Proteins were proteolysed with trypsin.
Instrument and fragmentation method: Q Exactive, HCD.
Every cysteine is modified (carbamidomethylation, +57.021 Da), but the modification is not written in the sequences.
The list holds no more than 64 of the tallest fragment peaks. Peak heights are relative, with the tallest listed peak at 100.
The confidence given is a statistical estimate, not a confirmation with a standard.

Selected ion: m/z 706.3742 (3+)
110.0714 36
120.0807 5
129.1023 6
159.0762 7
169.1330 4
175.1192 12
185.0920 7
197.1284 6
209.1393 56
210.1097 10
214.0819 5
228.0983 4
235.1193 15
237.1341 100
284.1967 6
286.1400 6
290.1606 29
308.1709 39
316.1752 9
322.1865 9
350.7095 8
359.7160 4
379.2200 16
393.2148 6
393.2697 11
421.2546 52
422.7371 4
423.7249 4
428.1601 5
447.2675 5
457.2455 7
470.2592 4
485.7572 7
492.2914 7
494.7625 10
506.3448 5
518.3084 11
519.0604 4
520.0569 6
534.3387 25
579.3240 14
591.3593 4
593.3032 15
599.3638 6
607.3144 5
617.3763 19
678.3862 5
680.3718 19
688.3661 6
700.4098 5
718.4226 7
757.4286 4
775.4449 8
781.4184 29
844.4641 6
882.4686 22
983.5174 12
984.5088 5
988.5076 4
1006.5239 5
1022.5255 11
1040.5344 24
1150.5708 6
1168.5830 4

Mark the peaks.
y1 +R 175.1192
y2 +F 322.1865
y4 +VA 492.2914
y5 +S 579.3240
y6 +T 680.3718
y7 +T 781.4184
y8 +T 882.4686
y9 +T 983.5174
y10 +G 1040.5344
y12 +GA 1168.5830
b2 +HP 235.1193
b4 +VI 447.2675
b5 +A 518.3084
b6 +V 617.3763
b7 +T 718.4226
b7++ 359.7160
b8 +G 775.4449
b11 +SSG 1006.5239
y10-H2O 1022.5255
b3-H2O 316.1752
b6-H2O 599.3638
b7-H2O 700.4098
b7-H2O++ 350.7095
b8-H2O 757.4286
b8-H2O++ 379.2200
b9-H2O 844.4641
b9-H2O++ 422.7371
b11-H2O++ 494.7625
internal TG 159.0762
internal PV-CO 169.1330
internal PV 197.1284
internal VIA 284.1967
immonium H 110.0714
immonium F 120.0807

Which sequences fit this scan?
* HPVIAVTGSSGAGTTTTSVAFR (confident, 99%)

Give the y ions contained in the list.
y1, y2, y4, y5, y6, y7, y8, y9, y10 and y12.